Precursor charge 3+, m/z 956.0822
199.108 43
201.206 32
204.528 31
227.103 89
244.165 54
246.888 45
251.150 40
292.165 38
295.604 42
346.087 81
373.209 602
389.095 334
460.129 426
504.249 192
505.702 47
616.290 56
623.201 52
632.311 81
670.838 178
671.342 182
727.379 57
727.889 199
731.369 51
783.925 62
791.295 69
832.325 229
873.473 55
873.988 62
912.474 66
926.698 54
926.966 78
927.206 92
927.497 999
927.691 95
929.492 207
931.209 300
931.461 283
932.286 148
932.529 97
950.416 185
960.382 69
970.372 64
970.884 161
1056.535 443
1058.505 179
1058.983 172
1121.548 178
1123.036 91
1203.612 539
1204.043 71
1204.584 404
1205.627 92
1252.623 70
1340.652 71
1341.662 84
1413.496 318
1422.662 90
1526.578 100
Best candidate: [Carbamyl]-DDDAYKTEDSDDIHFEPVVQMPEK - high, 99%
Modifications: carbamylation on the N-terminus
Chemical formula: C122H180N30O48S
Precursor neutral mass: 2865.225 Da
Residues whose order the peaks leave open: D1-D3, K6-D12, P17-V18, P22-K24
Peak labels:
199.108 43 internal EP-CO
201.206 32 n/a
204.528 31 n/a
227.103 89 internal EP
244.165 54 n/a
246.888 45 n/a
251.150 40 internal IH
292.165 38 internal YK
295.604 42 n/a
346.087 81 n/a
373.209 602 y3
389.095 334 b3
460.129 426 b4
504.249 192 y4
505.702 47 n/a
616.290 56 n/a
623.201 52 b5
632.311 81 y5
670.838 178 y11++
671.342 182 y11++ isotope
727.379 57 y12++
727.889 199 n/a
731.369 51 y6
783.925 62 n/a
791.295 69 n/a
832.325 229 b14++
873.473 55 n/a
873.988 62 n/a
912.474 66 n/a
926.698 54 n/a
926.966 78 n/a
927.206 92 n/a
927.497 999 y8
927.691 95 n/a
929.492 207 n/a
931.209 300 n/a
931.461 283 n/a
932.286 148 n/a
932.529 97 n/a
950.416 185 p-NH3+++
960.382 69 n/a
970.372 64 b16++
970.884 161 n/a
1056.535 443 y9
1058.505 179 n/a
1058.983 172 n/a
1121.548 178 n/a
1123.036 91 n/a
1203.612 539 y10
1204.043 71 y20++
1204.584 404 n/a
1205.627 92 n/a
1252.623 70 n/a
1340.652 71 y11
1341.662 84 y11 isotope
1413.496 318 b12
1422.662 90 n/a
1526.578 100 b13

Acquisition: The sample originates from Homo sapiens. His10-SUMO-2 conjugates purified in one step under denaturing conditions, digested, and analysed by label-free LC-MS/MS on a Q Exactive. Sample conditions: strain: U2OS; treatment: hydroxyurea; time: 24 h; extract: His10-SUMO-2 conjugate purification (denaturing). Protease for the digest: trypsin. Fragmentation mode: HCD.